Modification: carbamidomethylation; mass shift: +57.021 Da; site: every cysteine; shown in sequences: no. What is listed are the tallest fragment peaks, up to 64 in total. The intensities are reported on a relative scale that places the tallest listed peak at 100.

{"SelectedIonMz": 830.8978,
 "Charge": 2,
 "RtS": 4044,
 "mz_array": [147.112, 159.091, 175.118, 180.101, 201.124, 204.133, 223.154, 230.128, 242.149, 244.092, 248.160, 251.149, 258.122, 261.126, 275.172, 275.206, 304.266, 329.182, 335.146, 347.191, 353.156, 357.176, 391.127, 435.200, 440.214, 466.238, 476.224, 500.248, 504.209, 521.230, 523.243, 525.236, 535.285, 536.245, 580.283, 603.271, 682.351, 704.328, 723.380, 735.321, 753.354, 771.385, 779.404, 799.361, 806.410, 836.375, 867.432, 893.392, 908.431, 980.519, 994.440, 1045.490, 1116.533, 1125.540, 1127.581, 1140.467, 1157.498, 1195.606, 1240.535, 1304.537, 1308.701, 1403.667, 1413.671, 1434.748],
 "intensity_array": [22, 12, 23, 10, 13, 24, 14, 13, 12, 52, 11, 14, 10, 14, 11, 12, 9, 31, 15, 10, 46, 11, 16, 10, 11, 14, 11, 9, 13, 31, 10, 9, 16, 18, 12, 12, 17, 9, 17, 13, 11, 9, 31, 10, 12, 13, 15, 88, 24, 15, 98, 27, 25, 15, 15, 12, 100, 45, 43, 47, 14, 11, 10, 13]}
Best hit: AWSSLAHCLVTCAGK
How sure: very strong
Matched intensity: 18% | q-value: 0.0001 | Observed mass: 1659.781 Da | Order not shown by the fragments: A1-W2, S3-L5, C8-V10
Peaks accounted for: 1045.490 [y9], 1116.533 [y10], 908.431 [y8], 204.133 [y2], 147.112 [y1], 536.245 [y5], 1125.540 [b10], 230.128 [a2], 159.091 [imm(W)], 275.172 [y3], 753.354 [b7], 1403.667 [y13], 435.200 [y4], 523.243 [y9++], 258.122 [b2]
Probable second peptide in the scan: SQHINTLGQFWTTK [z=2] - 248.160 [y2], 353.156 [b3], 466.238 [b4], 535.285 [y4], 580.283 [b5], 682.351 [y5], 867.432 [y7], 980.519 [y8], 1195.606 [y10]

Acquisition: The specimen is from Homo sapiens. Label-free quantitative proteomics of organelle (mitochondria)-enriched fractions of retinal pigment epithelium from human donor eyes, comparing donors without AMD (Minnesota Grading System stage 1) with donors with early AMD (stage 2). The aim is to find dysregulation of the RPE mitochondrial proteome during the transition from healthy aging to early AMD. The proteins underwent trypsin digestion. Spectrometer: Orbitrap Fusion Lumos.